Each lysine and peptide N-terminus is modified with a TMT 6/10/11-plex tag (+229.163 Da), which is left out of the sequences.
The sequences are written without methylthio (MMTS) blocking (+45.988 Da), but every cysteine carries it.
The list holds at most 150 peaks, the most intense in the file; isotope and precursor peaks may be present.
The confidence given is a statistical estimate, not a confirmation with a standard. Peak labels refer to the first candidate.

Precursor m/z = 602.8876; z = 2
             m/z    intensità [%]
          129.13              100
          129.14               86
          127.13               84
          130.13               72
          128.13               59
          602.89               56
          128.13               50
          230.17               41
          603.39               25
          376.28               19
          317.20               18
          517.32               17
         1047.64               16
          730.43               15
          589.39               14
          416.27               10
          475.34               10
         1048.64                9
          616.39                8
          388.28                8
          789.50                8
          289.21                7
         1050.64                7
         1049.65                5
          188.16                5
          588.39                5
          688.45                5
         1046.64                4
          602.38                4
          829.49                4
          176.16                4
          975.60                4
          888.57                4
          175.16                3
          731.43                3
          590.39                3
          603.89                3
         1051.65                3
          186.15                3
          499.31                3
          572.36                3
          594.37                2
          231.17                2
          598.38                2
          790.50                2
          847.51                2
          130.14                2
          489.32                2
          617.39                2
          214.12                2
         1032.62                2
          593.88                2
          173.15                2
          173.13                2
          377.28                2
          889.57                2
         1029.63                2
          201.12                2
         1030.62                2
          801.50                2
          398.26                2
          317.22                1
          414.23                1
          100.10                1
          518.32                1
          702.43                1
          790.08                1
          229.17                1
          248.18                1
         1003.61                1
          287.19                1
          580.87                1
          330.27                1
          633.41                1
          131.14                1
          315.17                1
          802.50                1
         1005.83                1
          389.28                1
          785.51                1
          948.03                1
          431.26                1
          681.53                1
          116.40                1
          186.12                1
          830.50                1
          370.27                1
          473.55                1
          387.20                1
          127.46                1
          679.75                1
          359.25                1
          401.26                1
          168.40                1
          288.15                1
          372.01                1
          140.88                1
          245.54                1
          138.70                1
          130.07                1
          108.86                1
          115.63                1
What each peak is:
* 127.13 = reporter ion
* 128.13 = reporter ion
* 128.13 = reporter ion
* 129.13 = reporter ion
* 129.14 = reporter ion
* 130.13 = reporter ion
* 130.14 = reporter ion
* 131.14 = reporter ion
* 173.13 = VT-CO internal
* 186.12 = VN-CO internal
* 201.12 = VT internal
* 214.12 = VN internal
* 230.17 = cleaved tag
* 231.17 = cleaved tag iso1
* 289.21 = a1+
* 315.17 = TVN internal
* 317.20 = b1+
* 359.25 = y1-NH3+
* 376.28 = y1+
* 377.28 = y1+ iso1
* 388.28 = a2+
* 389.28 = a2+ iso1
* 398.26 = b2-H2O+
* 414.23 = VTVN internal
* 416.27 = b2+
* 475.34 = y2+
* 489.32 = a3+
* 499.31 = b3-H2O+
* 517.32 = b3+
* 518.32 = b3+ iso1
* 572.36 = y3-NH3+
* 588.39 = a4+
* 589.39 = y3+
* 590.39 = y3+ iso1
* 593.88 = p-H2O++
* 594.37 = p-NH3++
* 598.38 = b4-H2O+
* 602.89 = p++
* 603.39 = p++ iso1
* 603.89 = p++ iso2
* 616.39 = b4+
* 617.39 = b4+ iso1
* 688.45 = y4+
* 702.43 = a5+
* 730.43 = b5+
* 731.43 = b5+ iso1
* 789.50 = y5+
* 790.50 = y5+ iso1
* 801.50 = a6+
* 802.50 = a6+ iso1
* 829.49 = b6+
* 830.50 = b6+ iso1
* 888.57 = y6+
* 889.57 = y6+ iso1
Sequence: SVTVNVK, confident
Modified residues: only the fixed ones
Elemental formula: C48[13C]8H99N11[15N]2O15
Calculated monoisotopic mass: 1203.7593 Da
Cleavages seen: 6 of 6
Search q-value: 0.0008
Measured neutral mass: 1203.761 Da
Order not fixed by the main ion series: none

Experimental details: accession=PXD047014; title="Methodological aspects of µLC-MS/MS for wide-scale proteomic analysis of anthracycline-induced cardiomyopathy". The sample was sourced from Oryctolagus cuniculus. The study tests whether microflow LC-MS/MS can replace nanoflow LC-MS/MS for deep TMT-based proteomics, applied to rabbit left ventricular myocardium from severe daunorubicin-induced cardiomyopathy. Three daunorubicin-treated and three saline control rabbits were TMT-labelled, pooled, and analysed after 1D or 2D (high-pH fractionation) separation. Sample conditions: strain: New Zealand White; material: left ventricular myocardium; tmt channels: daunorubicin-treated and saline control, 3 animals each. The peptides result from digestion with trypsin. The measurements used Q Exactive as the mass spectrometer and HCD for fragmentation.